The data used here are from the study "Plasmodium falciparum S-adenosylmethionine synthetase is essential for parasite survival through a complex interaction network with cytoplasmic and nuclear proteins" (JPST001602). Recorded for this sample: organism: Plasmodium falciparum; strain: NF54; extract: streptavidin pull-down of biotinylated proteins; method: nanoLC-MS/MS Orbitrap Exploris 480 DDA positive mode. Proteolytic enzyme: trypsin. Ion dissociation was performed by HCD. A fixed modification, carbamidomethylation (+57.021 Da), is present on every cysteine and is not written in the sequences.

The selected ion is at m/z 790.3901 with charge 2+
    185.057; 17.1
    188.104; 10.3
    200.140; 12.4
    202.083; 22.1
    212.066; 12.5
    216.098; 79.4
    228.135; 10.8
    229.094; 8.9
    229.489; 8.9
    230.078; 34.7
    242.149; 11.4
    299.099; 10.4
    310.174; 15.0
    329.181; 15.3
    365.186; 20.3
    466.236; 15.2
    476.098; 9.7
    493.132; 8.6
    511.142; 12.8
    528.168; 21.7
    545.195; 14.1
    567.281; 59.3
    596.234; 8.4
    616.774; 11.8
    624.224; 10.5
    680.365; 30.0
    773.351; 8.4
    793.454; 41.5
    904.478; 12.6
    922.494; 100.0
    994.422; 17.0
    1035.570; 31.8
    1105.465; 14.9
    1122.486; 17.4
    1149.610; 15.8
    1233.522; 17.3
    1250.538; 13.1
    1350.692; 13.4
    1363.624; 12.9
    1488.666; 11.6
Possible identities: {"DNSNNIELITTSMK": "confident"}
Modifications: none
Monoisotopic mass: 1578.7559 Da
Precursor mass error: +6.1 ppm
Observed mass: 1578.766 Da
Order not shown by the fragments: D1-N2, S3-N4, S12-K14
Identified fragments:
200.140,NI-CO internal
202.083,a2
212.066,b2-H2O
228.135,NI internal
229.094,NN internal
230.078,b2
299.099,b3-H2O
365.186,y3
466.236,y4
528.168,b5-NH3
545.195,b5
567.281,y5
680.365,y6
793.454,y7
904.478,y8-H2O
922.494,y8
1035.570,y9
1149.610,y10
1350.692,y12